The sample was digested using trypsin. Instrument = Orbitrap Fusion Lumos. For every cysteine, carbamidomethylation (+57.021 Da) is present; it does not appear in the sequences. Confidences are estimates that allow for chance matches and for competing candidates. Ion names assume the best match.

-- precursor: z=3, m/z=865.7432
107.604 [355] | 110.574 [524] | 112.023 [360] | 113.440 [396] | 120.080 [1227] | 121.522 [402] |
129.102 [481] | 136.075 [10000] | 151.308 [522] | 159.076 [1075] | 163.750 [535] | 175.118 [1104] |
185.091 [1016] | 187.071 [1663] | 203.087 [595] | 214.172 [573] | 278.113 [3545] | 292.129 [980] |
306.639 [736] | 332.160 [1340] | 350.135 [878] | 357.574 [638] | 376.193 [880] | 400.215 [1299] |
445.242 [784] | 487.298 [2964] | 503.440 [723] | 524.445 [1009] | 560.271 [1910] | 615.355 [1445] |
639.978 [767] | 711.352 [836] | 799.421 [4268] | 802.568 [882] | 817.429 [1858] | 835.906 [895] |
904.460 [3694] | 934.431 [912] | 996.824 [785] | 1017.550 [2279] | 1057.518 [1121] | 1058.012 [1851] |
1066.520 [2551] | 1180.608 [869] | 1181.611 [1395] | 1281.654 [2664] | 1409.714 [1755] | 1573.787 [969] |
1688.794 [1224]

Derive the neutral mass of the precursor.
A neutral mass of 2594.208 Da follows from (m/z − 1.00728) × 3.

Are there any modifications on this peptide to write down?
Yes. Modification list: oxidation on W16.

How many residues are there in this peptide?
21 residues.

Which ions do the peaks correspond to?
136.075 = Imm-Y; 799.421 = y6-H2O; 904.460 = y7; 278.113 = int YN; 487.298 = y4; 1281.654 = y10; 1066.520 = y17++; 1017.550 = y8; 560.271 = int PSFLD; 817.429 = y6; 1058.012 = y17-NH3++; 1409.714 = y11; 187.071 = b2; 615.355 = y5; 332.160 = int PSF; 400.215 = y6-H2O++; 120.080 = Imm-F; 1057.518 = y17-H2O++; 175.118 = y1; 159.076 = a2; 185.091 = int PS; 292.129 = int YQ; 350.135 = b3; 1180.608 = y9; 445.242 = int PSFL

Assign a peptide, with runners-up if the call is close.
GEYNPSFLDYQTYLSW(+15.99)QPSKR
How sure: 90%

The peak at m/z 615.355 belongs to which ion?
Ion: y5. m/z: 615.355. Corresponds to the last 5 residues (QPSKR), charge 1+.